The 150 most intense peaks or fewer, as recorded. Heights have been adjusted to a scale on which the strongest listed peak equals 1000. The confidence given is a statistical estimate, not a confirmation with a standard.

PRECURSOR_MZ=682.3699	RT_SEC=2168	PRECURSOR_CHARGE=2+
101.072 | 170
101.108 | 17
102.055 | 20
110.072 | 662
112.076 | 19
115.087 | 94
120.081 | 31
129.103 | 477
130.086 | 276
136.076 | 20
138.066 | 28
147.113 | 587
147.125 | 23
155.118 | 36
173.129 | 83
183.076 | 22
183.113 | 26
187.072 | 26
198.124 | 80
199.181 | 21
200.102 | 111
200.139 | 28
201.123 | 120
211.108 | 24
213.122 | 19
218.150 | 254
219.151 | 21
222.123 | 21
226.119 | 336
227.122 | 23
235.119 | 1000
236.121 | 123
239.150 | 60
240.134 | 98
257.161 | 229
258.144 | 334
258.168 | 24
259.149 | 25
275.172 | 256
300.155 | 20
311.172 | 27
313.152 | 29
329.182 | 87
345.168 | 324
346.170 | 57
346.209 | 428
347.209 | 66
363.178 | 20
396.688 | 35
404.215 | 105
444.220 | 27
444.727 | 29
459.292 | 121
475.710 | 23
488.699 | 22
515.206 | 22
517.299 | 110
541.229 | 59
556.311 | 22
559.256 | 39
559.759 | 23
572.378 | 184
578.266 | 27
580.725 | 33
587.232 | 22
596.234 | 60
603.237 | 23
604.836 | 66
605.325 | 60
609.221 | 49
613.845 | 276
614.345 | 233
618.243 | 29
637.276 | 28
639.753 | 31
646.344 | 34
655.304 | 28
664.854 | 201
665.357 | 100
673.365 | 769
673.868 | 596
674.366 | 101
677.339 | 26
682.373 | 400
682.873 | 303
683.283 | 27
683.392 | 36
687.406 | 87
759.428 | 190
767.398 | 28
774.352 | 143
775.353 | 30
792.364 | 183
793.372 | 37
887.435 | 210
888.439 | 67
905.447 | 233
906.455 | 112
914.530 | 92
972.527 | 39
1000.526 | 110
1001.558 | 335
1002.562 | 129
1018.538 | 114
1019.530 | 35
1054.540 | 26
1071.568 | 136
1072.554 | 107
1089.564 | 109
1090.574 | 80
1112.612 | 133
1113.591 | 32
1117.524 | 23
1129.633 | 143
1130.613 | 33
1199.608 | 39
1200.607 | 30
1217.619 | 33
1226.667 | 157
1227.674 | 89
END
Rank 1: HPQSGAVDLLAQK - 99%
Modified residues: none
Chemical formula: C59H98N18O19
Precursor mass error: -0.2 ppm
Explained intensity: 81%
Bond coverage: 11 of 12
Neutral mass: 1362.725 Da
Ions assigned:
b2: 235.12
prec-H2O 2+: 673.37
Imm-H: 110.07
prec-H2O 2+ isotope: 673.87
y1: 147.11
y1-H2O: 129.10
y3: 346.21
prec 2+: 682.37
internal PQ: 226.12
y10: 1001.56
y2-NH3: 258.14
b3-H2O: 345.17
prec 2+ isotope: 682.87
y1-NH3: 130.09
y12 2+: 613.85
y2: 275.17
b9: 905.45
y12 2+ isotope: 614.35
y2-H2O: 257.16
b9-H2O: 887.44
y5: 572.38
b8: 792.36
Imm-Q: 101.07
y12: 1226.67
b8-H2O: 774.35
y11: 1129.63
b11-H2O: 1071.57
y11-NH3: 1112.61
y10 isotope: 1002.56
b2 isotope: 236.12
y4: 459.29
b10: 1018.54
b9 isotope: 906.46
internal AQ: 200.10
b10-H2O: 1000.53
b11: 1089.56
b11-NH3: 1072.55
prec-H2O 2+ 2nd isotope: 674.37
y9: 914.53
y12 isotope: 1227.67
y6: 687.41
y3-NH3: 329.18
internal PQ-CO: 198.12
b11 isotope: 1090.57
b9-H2O isotope: 888.44
y3 isotope: 347.21
y12-H2O 2+: 604.84
y12-NH3 2+: 605.33
b3-H2O isotope: 346.17
b12-H2O: 1199.61
b8 isotope: 793.37
b8 2+: 396.69
b12: 1217.62
b8-H2O isotope: 775.35
b12-H2O isotope: 1200.61
internal PQS: 313.15
b6: 578.27
b9-H2O 2+: 444.22
b7: 677.34
y2-NH3 isotope: 259.15
internal PQ isotope: 227.12
y11-H2O 2+: 556.31
b3: 363.18
Imm-K: 101.11

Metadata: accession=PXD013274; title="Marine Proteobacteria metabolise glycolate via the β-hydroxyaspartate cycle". Origin (species): Paracoccus denitrificans PD1222. Conditions of this sample: strain: PD1222; material: cells; time: mid-exponential phase; extract: SDS lysate, tryptic peptides (SP3). Digestion enzyme: trypsin. The peptides were measured on Q Exactive.